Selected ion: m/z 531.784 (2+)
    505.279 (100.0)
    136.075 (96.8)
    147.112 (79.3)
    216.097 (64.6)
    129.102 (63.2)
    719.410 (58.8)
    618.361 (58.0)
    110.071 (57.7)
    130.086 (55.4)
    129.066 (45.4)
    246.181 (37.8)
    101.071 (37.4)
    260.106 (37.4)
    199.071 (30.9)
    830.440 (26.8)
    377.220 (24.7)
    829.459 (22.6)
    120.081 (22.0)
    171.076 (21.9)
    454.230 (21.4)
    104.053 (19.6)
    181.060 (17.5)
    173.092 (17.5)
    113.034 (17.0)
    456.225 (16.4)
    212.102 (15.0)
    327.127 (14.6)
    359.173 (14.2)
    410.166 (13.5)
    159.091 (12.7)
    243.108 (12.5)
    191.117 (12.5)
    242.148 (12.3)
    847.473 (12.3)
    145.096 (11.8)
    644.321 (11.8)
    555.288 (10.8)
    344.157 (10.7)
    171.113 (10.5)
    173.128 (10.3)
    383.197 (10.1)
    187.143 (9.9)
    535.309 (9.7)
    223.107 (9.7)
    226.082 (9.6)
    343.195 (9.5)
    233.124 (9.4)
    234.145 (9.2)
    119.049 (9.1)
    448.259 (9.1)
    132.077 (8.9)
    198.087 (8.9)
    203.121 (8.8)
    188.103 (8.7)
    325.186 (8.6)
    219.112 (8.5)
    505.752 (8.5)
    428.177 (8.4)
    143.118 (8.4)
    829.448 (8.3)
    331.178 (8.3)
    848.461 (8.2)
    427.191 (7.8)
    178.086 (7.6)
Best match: TNQTIGAMVK
How sure: high
PTMs: none; Chemical formula: C44H79N13O15S; Monoisotopic mass: 1061.5539 Da; Bonds covered: 8 of 9; Neutral mass: 1061.553 Da; Residues the ladder does not order: T1-N2
Assignments:
| m/z | ion |
|---|---|
| 101.071 | Q immonium |
| 104.053 | M immonium |
| 129.066 | internal-GA |
| 129.102 | y1-H2O |
| 130.086 | y1-NH3 |
| 143.118 | internal-IG-CO |
| 147.112 | y1 |
| 171.113 | internal-IG |
| 188.103 | a2 |
| 198.087 | b2-H2O |
| 199.071 | b2-NH3 |
| 216.097 | b2 |
| 242.148 | internal-IGA |
| 243.108 | internal-NQ |
| 246.181 | y2 |
| 260.106 | internal-GAM |
| 325.186 | internal-QTI-H2O |
| 327.127 | b3-NH3 |
| 343.195 | internal-QTI |
| 344.157 | b3 |
| 359.173 | internal-GAMV |
| 377.220 | y3 |
| 427.191 | b4-H2O |
| 428.177 | b4-NH3 |
| 448.259 | y4 |
| 505.279 | y5 |
| 618.361 | y6 |
| 719.410 | y7 |
| 829.459 | y8-H2O |
| 830.440 | y8-NH3 |
| 847.473 | y8 |

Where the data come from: Proteins were subjected to digestion with trypsin. The mass spectrometer was Q Exactive. The software merged each recognised isotope cluster into one peak at charge 1.